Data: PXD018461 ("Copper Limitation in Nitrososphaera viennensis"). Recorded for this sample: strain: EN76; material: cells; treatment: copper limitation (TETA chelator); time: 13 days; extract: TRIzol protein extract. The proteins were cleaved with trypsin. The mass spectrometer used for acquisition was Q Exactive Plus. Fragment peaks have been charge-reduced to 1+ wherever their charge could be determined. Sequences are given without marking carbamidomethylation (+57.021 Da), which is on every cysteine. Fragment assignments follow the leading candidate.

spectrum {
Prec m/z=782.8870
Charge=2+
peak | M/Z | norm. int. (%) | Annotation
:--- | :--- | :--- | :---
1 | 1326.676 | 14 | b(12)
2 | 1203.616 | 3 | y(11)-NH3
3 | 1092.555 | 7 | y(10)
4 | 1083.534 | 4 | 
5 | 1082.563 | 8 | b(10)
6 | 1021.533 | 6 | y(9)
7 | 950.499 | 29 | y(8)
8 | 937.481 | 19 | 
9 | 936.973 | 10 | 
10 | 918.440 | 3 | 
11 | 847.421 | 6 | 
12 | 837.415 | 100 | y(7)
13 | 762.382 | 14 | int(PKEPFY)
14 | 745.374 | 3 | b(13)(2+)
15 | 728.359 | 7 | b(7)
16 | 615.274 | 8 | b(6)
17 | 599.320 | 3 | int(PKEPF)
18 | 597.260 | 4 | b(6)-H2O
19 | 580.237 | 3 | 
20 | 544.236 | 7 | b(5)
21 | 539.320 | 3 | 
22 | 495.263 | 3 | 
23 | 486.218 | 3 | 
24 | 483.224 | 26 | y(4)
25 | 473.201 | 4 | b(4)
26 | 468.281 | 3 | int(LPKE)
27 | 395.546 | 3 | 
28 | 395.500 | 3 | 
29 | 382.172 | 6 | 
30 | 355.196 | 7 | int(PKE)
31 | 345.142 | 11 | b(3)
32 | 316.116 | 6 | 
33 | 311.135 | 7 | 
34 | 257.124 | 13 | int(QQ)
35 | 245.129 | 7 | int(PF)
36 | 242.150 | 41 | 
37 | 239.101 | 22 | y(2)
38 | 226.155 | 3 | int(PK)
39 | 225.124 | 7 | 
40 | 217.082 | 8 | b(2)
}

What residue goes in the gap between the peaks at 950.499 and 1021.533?
A residue mass of 71.037, that of alanine (A), matches the observed gap of 71.034.

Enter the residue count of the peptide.
Residue count: 14.

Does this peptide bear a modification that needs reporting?
No, nothing to report.

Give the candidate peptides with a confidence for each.
- SEQQAALPKEPFYG (confident)

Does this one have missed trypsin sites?
1; cleavage was missed after K9.